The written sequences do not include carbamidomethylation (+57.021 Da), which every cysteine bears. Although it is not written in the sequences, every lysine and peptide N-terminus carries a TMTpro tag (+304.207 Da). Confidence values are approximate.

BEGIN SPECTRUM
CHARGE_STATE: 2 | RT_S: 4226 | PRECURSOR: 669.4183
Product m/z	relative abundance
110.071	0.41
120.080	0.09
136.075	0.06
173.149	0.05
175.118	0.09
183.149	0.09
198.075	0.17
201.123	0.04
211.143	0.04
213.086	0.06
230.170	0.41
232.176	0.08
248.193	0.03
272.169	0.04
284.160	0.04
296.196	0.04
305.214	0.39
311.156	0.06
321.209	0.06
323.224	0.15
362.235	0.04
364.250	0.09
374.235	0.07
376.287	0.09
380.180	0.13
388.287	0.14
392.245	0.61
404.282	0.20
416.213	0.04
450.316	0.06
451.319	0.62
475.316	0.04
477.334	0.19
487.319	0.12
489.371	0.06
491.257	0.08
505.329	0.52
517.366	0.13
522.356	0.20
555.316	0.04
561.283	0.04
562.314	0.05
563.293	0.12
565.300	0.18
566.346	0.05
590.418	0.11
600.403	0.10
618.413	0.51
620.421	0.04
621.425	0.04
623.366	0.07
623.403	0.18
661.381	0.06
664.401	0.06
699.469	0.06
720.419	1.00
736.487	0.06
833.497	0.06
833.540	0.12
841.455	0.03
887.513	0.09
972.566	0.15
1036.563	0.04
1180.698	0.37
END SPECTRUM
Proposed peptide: SILPGDK
Conf.: confident, 99%
Chemical formula: C48[13C]14H106N10[15N]4O17
Calculated mass: 1336.8211 Da
Explained intensity: 49%
Cleavages seen: 6 of 6
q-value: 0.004
Annotated peaks:
int(LP-CO) 183.15
int(LP) 211.14
whole tag 305.21
a1 364.25
b1 392.25
y1 451.32
a2 477.33
b2-H2O 487.32
b2 505.33
y2 566.35
a3 590.42
b3-H2O 600.40
b3 618.41
y3 623.37
y4 720.42
y5 833.50
b6 887.51
Probable second peptide in the scan: VIM[+15.9949]VTGDHPITAK, 3+, precursor 669.39. Ions: b2 517.37, y2 522.36, y3 623.40, b3 664.40, y4 736.49, y5 833.54, b7 1036.56

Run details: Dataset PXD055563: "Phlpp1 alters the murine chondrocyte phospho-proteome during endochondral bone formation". Sample source (organism): Mus musculus. Recorded for this sample: material: chondrocytes; extract: total protein (unenriched); fraction: 11. Peptides were produced with trypsin as the protease. The instrument used was Orbitrap Fusion Lumos.